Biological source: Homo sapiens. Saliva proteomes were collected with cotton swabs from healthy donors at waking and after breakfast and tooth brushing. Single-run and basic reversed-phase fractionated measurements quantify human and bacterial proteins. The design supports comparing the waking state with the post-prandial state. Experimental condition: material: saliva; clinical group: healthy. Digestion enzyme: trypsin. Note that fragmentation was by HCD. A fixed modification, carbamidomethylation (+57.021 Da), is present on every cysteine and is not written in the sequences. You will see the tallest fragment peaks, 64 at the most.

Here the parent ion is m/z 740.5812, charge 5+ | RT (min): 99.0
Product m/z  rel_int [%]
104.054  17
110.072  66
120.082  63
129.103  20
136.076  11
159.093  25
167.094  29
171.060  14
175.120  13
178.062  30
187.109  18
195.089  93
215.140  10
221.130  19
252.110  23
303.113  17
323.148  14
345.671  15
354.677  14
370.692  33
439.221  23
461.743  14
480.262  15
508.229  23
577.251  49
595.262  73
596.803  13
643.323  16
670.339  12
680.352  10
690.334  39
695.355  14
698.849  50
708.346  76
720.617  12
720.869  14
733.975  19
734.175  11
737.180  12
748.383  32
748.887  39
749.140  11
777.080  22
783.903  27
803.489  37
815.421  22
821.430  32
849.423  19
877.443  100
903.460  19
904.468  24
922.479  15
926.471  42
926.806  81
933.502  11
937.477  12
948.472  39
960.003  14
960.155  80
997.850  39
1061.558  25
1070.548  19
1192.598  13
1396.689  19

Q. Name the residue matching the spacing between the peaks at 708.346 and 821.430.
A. For a gap of 113.084, the match is leucine or isoleucine (L/I), with residue mass 113.084.

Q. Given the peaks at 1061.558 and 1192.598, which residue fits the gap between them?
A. A difference of 131.040 is observed; it matches methionine (M), residue mass 131.040.

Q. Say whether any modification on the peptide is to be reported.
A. No.

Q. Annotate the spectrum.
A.
104.054 → Imm-M
110.072 → Imm-H
120.082 → Imm-F
136.076 → Imm-Y
159.093 → Imm-W
167.094 → a2
175.120 → y1
195.089 → b2
215.140 → int LT
252.110 → b3
323.148 → b4
345.671 → b9-18^2+
354.677 → b9^2+
370.692 → y6^2+
439.221 → y7^2+
461.743 → b11^2+
480.262 → y4
508.229 → b7
577.251 → b8-18
595.262 → b8
596.803 → y10^2+
643.323 → y5
670.339 → y11^2+
680.352 → a9
690.334 → b9-18
698.849 → y12^2+
708.346 → b9
737.180 → precursor-17^5+
748.383 → y13^2+
748.887 → y13^2+ iso1
777.080 → y20^3+
783.903 → y14^2+
815.421 → y21^3+
821.430 → b10
849.423 → y15^2+
877.443 → y7
904.468 → b11-18
922.479 → b11
926.471 → y23^3+
926.806 → y23^3+ iso1
937.477 → b18^2+
948.472 → y8
960.155 → y24^3+
997.850 → y25^3+
1061.558 → y9
1192.598 → y10
1396.689 → y12

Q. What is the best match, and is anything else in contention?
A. GHGAGGASILTFWDARLYKMAVGFMLAHPYGFTR
Match confidence: 99%

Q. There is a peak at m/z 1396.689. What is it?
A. It is y12 at m/z 1396.689: the last 12 residues (GFMLAHPYGFTR), charge 1+.

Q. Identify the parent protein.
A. Pancreatic alpha-amylase (AMY2A, P04746), residues 319 to 352; the same sequence is also encoded elsewhere (other genes: 4).

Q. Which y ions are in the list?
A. y1, y4, y5, y6, y7, y8, y9, y10, y11, y12, y13, y14, y15, y20, y21, y23, y24 and y25.